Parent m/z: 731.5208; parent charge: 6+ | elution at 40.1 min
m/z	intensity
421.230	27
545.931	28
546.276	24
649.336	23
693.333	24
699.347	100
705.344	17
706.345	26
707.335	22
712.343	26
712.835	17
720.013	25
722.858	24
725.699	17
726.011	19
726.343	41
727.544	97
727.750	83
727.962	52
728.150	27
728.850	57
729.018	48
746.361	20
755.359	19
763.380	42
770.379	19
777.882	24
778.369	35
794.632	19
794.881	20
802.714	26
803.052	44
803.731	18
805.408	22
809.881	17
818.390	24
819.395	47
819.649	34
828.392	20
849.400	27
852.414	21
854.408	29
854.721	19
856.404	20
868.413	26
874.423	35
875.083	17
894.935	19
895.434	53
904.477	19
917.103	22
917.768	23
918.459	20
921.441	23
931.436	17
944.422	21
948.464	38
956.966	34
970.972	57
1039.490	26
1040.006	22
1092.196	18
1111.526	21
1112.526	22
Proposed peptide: APEYLHRFYGRNSSYVHGGVDASGKPQEAVYGQNDIHHK 0.90
Mods: none
Share of listed intensity explained: 29%
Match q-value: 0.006
Source protein: Ras GTPase-activating protein-binding protein 2 (G3bp2, P97379)
Residues: 26-64
Taxon: Mus musculus
Fragment annotation:
421.230 → y(3)
545.931 → y(14)+++
649.336 → y(5)
693.333 → b(17)+++
712.343 → b(18)+++
746.361 → y(6)-NH3
763.380 → y(6)
802.714 → b(21)+++
803.052 → b(21)+++ M+1
809.881 → y(14)-NH3++
818.390 → y(14)++
874.423 → b(24)+++
917.103 → b(25)+++
921.441 → b(15)++
931.436 → y(8)-NH3
948.464 → y(8)
970.972 → b(16)++
1039.490 → b(17)++
1111.526 → y(9)
1112.526 → y(9) M+1

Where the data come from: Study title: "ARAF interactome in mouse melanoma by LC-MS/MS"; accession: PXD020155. Organism: Mus musculus. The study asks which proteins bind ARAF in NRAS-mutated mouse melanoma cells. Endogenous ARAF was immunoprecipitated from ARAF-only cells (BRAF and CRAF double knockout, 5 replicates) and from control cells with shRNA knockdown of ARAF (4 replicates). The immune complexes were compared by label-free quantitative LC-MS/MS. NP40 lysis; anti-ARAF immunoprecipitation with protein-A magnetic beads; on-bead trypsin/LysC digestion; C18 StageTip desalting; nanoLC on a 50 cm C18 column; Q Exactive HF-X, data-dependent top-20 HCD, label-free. Conditions of this sample: strain: NRAS-mutated mouse melanoma cells; material: cultured melanoma cells; medium: HAM F-12 with 10% fetal bovine serum; extract: anti-ARAF immunoprecipitation, on-bead tryptic digest. The proteins underwent trypsin digestion. Mass spectrometer: Q Exactive HF-X. Fragmentation method: HCD.